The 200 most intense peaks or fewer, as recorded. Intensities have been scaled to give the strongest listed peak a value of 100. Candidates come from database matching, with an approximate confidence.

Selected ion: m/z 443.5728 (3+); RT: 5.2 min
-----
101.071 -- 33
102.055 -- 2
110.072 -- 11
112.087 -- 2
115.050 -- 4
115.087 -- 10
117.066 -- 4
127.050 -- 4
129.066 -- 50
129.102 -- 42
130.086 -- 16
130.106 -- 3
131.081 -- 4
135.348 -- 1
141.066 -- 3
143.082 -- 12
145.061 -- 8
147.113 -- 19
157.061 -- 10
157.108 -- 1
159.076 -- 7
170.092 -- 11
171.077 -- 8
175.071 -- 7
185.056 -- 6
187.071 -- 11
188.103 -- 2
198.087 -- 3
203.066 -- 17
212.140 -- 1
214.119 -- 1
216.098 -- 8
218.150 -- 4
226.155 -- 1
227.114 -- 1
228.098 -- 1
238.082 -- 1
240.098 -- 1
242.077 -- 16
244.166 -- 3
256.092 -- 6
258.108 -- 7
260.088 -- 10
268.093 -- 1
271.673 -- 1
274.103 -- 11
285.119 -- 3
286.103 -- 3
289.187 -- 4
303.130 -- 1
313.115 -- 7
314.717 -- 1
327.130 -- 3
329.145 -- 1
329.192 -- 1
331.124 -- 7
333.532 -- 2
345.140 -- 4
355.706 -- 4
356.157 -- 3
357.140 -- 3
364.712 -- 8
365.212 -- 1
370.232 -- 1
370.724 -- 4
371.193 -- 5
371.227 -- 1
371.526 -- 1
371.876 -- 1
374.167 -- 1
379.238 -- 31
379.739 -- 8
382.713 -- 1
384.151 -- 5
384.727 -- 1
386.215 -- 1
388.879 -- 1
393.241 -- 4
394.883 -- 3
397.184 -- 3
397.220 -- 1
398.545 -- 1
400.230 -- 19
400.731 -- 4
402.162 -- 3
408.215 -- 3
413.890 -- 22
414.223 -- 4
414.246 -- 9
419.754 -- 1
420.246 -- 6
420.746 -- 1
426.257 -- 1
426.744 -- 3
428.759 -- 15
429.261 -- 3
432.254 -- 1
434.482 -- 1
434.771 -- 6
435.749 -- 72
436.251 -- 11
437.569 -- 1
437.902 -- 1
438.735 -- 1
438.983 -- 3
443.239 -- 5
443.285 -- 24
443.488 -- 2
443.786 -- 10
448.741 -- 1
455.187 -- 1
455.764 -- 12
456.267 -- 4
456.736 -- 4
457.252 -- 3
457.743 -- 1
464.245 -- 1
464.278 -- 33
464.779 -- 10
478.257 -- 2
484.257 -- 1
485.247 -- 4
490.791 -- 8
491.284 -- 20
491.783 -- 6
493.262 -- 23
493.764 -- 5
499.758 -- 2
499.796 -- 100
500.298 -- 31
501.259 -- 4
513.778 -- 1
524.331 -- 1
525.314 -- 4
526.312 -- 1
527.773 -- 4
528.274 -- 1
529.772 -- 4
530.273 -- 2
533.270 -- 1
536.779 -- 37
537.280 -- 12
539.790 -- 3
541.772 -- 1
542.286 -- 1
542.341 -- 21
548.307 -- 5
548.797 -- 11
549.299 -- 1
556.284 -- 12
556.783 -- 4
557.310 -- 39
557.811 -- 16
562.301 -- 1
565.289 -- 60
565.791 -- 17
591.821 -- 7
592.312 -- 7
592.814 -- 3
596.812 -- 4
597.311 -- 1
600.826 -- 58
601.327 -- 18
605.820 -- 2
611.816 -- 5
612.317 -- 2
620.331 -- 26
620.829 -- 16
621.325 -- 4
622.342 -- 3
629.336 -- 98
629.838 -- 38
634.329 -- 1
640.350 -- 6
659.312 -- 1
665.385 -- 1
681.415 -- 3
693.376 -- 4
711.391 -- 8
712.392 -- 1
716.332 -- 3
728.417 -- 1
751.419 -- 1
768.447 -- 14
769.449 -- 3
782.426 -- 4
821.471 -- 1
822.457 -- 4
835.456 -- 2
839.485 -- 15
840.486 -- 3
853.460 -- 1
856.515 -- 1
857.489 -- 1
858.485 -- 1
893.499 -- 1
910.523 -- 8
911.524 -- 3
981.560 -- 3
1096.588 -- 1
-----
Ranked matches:
1) AGSDAAASRPRAAK [99%]
Formula: C53H93N21O19 | Monoisotopic mass: 1327.6957 Da | Share of listed intensity explained: 63% | Bond coverage: 11 of 13 | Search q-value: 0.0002 | Source protein: Large ribosomal subunit protein eL6 (Rpl6, P47911) | Position in protein: 19-32 | Protein's organism: Mus musculus
Peak annotations: y1 147.11 | y2 218.15 | y3 289.19 | y5 542.34 | y5++ 271.67 | y7++ 393.24 | y8 856.52 | y8++ 428.76 | y9++ 464.28 | y10++ 499.80 | y11++ 557.31 | y11+++ 371.88 | y12++ 600.83 | y13++ 629.34 | b2 129.07 | b3 216.10 | b4 331.12 | b5 402.16 | b12++ 556.28 | y1-H2O 129.10 | y1-NH3 130.09 | y5-NH3 525.31 | y6-NH3 681.42 | y7-NH3 768.45 | y7-NH3++ 384.73 | y8-NH3 839.49 | y8-H2O++ 419.75 | y8-NH3++ 420.25 | y9-NH3 910.52 | y9-NH3++ 455.76 | y10-NH3 981.56 | y10-H2O++ 490.79 | y10-NH3++ 491.28 | y11-NH3 1096.59 | y11-H2O++ 548.31 | y11-NH3++ 548.80 | y12-H2O++ 591.82 | y12-NH3++ 592.31 | y13-H2O++ 620.33 | b3-H2O 198.09 | b4-H2O 313.12 | b5-H2O 384.15 | b6-H2O 455.19 | a2 101.07 | a3 188.10 | a4 303.13 | a5 374.17 | precursor-H2O+++ 437.57 | int. AA-CO 115.09 | int. GS-CO 117.07 | int. GS-H2O 127.05 | int. AS-CO 131.08 | int. AS-H2O 141.07 | int. AA 143.08 | int. GS 145.06 | int. AS 159.08 | int. SD-CO 175.07 | int. SD-H2O 185.06 | int. DA 187.07 | int. SD 203.07 | int. AAA 214.12 | int. GSD-H2O 242.08 | int. SDA-H2O 256.09 | int. DAA 258.11 | int. GSD 260.09 | int. SDA 274.10 | int. DAAA 329.15 | int. SDAA 345.14 | int. AASR 386.22 | imm(R-NH3) 112.09 | y1-H2O isotope 130.11 | y8-NH3++ isotope 420.75 | y8++ isotope 429.26 | precursor-H2O+++ isotope 437.90 | y9-NH3++ isotope 456.27 | y9++ isotope 464.78 | y10-NH3++ isotope 491.78 | y10++ isotope 500.30 | y11-NH3++ isotope 549.30 | b12++ isotope 556.78 | y11++ isotope 557.81 | y12-NH3++ isotope 592.81 | y12++ isotope 601.33 | y13-H2O++ isotope 620.83 | y13-H2O++ 2nd isotope 621.33 | y13++ isotope 629.84 | y7-NH3 isotope 769.45 | y8-NH3 isotope 840.49 | y9-NH3 isotope 911.52

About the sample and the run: The sample is from Mus musculus. The peptides come from proteins digested with trypsin. Fragmentation type: HCD.